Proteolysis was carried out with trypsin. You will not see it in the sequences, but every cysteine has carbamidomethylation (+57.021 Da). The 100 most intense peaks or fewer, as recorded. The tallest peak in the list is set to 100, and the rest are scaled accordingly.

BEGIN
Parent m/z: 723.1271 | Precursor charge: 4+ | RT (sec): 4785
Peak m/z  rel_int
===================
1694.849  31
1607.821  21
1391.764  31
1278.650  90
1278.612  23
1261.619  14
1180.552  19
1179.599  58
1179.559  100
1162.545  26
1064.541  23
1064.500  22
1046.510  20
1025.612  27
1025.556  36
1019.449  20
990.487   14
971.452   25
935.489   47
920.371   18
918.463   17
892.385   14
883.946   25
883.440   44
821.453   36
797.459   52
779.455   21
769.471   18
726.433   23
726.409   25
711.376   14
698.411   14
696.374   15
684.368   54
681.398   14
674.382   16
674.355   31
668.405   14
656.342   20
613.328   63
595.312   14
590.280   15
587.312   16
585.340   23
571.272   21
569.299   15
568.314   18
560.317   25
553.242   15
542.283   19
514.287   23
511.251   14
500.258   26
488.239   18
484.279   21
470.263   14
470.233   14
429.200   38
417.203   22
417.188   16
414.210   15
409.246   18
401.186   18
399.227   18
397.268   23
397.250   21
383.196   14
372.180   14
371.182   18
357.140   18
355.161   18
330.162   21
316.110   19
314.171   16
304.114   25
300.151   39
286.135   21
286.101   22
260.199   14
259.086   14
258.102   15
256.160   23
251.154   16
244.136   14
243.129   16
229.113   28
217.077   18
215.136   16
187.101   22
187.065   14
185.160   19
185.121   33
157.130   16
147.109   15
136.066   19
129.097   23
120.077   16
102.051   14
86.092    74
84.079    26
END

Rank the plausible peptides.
{"LGEEIALALDVASSELVDENFNYHLK": "near certain"}

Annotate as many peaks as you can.
84.079: K-NH3 immonium, 147.109: y1, 260.199: y2, 286.101: int SSE-H2O, 300.151: b3, 304.114: int SSE, 314.171: int EIA, 372.180: int EEI, 397.250: y3, 399.227: int ALDV, 414.210: int YHL, 417.203: int SSEL, 429.200: b4, 514.287: a5, 542.283: b5, 560.317: y4, 590.280: y9++, 595.312: b6-H2O, 613.328: b6, 674.355: y5, 696.374: y11++, 698.411: a7, 726.409: b7, 779.455: b8-H2O, 797.459: b8, 821.453: y6, 883.440: y15++, 883.946: y15++ iso1, 918.463: y7-NH3, 935.489: y7, 990.487: y17++, 1025.556: b10, 1046.510: y8-H2O, 1064.500: y8, 1162.545: y9-NH3, 1179.559: y9, 1180.552: y9 iso1, 1261.619: y10-NH3, 1278.612: y10, 1607.821: y13, 1694.849: y14

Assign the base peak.
The ion y9 accounts for m/z 1179.559: the last 9 residues (DENFNYHLK), charge 1+.